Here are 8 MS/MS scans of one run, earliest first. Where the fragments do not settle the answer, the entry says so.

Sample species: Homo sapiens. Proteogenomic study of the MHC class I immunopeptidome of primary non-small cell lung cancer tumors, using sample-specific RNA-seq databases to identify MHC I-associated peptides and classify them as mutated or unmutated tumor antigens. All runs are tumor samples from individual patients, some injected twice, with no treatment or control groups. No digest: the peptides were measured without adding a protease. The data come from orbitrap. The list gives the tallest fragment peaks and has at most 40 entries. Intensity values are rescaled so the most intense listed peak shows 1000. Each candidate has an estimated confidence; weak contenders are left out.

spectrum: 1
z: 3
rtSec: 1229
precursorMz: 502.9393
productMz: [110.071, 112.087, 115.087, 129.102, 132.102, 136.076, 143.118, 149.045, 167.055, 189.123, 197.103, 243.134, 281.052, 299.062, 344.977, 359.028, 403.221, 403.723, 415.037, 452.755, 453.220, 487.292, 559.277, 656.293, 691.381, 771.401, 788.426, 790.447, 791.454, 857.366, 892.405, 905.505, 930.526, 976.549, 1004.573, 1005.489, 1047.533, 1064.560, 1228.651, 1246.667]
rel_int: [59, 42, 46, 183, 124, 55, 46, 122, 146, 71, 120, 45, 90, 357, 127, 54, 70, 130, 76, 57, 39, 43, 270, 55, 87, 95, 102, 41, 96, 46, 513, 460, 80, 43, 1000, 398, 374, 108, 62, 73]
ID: RRFKETNDKAEL 0.75
Neutral mass: 1505.796 Da
Interpreted peaks: [(132.10, "y1"), (1047.53, "b8"), (1246.67, "b10"), (243.13, "y2-H2O"), (1228.65, "b10-H2O"), (112.09, "immonium R-NH3")]

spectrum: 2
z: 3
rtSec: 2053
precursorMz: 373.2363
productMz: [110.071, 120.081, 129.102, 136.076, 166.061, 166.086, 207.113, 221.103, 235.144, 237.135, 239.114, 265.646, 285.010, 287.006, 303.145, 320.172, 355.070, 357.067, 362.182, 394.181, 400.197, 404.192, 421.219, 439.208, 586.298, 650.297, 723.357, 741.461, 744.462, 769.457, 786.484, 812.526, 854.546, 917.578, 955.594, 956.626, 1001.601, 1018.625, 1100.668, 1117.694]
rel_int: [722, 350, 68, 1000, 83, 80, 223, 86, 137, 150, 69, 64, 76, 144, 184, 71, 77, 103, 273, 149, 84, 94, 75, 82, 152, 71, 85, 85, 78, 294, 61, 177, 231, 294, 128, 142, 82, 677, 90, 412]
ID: FRRVARITV 0.50
Neutral mass: 1116.687 Da
Interpreted peaks: [(786.48, "b6"), (769.46, "b6-NH3"), (1117.69, "p"), (120.08, "immonium F")]

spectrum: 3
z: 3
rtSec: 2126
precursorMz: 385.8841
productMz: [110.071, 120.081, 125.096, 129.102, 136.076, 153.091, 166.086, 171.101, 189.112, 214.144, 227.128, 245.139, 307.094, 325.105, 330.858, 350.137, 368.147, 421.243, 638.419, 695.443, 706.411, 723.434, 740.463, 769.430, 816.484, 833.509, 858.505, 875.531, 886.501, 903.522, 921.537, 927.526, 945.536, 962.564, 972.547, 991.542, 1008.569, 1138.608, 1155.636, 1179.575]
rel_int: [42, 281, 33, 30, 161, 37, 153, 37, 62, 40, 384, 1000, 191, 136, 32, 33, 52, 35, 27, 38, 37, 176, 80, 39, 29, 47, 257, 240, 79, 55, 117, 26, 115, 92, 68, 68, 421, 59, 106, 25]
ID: RRTRIGYSF 0.90
Chemical formula: C51H82N18O13
Theoretical neutral mass: 1154.6309 Da
Share of listed intensity explained: 28%
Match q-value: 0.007
Neutral mass: 1154.630 Da
Interpreted peaks: [(166.09, "y1"), (740.46, "b6"), (903.52, "b7"), (723.43, "b6-NH3"), (886.50, "b7-NH3"), (972.55, "b8-H2O"), (875.53, "a7"), (1155.64, "p"), (120.08, "immonium F"), (136.08, "immonium Y")]

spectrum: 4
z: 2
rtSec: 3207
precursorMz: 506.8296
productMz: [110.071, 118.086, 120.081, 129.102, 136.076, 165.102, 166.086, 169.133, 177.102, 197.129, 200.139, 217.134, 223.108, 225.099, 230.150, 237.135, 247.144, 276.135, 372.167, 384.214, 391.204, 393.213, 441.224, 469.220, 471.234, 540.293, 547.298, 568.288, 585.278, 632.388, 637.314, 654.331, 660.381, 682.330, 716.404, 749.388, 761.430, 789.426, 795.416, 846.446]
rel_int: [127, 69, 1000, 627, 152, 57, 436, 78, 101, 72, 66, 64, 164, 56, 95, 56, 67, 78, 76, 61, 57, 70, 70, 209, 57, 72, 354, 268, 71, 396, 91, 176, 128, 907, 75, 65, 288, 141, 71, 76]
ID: KRIAVALEI 0.35
Neutral mass: 1011.645 Da
Interpreted peaks: no assignments

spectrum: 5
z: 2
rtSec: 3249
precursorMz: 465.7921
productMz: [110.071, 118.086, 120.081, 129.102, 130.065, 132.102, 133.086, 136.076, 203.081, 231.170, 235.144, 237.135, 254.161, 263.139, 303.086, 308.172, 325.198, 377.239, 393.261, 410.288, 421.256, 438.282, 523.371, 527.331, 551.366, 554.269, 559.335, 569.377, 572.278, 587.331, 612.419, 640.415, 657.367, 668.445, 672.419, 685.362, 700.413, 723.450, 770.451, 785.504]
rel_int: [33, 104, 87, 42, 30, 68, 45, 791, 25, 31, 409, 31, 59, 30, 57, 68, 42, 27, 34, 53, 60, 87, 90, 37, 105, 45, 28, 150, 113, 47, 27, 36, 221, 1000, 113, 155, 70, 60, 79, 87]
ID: YVPRAILV 0.50
Neutral mass: 929.570 Da
Interpreted peaks: [(118.09, "y1"), (231.17, "y2"), (668.45, "y6"), (263.14, "b2"), (587.33, "b5"), (700.41, "b6"), (235.14, "a2"), (559.34, "a5"), (672.42, "a6"), (254.16, "int PR"), (325.20, "int PRA"), (438.28, "int PRAI"), (551.37, "int PRAIL"), (136.08, "immonium Y")]

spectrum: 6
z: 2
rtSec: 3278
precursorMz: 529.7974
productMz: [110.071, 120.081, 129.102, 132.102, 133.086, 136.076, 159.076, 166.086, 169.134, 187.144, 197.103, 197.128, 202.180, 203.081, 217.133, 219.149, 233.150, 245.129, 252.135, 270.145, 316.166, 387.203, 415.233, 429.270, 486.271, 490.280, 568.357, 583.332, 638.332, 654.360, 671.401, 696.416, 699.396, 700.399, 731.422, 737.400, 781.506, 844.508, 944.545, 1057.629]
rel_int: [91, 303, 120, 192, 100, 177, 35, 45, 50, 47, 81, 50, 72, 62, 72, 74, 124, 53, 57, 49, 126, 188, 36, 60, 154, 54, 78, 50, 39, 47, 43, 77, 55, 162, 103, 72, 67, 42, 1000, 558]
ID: VPFAAPATATI 0.99
Chemical formula: C50H79N11O14
Theoretical neutral mass: 1057.5808 Da
Share of listed intensity explained: 30%
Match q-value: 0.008
Neutral mass: 1057.580 Da
Interpreted peaks: [(132.10, "y1"), (233.15, "y2"), (197.13, "b2"), (415.23, "b4"), (486.27, "b5"), (654.36, "b7"), (737.40, "b8-H2O"), (169.13, "a2"), (252.14, "int PAT-H2O"), (270.15, "int PAT"), (316.17, "int PFA"), (387.20, "int PFAA"), (120.08, "immonium F")]
Probably mixed in: GRLQLMARL (2+, m/z 529.32): y4 490.28, b5 568.36, b6 699.40, y6 731.42, y7 844.51

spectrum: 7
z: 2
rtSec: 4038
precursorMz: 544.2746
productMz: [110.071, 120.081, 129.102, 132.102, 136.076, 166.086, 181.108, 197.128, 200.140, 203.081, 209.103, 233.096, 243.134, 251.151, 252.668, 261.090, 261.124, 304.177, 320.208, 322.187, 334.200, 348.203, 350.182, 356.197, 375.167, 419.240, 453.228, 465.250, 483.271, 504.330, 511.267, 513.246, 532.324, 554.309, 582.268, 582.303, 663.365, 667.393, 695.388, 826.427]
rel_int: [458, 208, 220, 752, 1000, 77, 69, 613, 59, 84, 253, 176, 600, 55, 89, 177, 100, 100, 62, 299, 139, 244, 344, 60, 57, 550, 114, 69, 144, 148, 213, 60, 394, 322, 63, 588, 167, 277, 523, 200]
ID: unassigned
Neutral mass: 1086.535 Da

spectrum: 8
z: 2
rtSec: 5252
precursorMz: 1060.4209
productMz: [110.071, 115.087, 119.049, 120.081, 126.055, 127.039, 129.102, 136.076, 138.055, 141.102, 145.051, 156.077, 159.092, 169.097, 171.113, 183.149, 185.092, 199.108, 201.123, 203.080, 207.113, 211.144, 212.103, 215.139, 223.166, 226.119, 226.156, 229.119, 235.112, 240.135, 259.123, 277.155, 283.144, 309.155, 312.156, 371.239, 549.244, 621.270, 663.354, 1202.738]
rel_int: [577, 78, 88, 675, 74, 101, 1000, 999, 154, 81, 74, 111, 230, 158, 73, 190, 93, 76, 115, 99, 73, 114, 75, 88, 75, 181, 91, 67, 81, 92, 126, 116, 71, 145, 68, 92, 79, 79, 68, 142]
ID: no confident match
Neutral mass: 2118.827 Da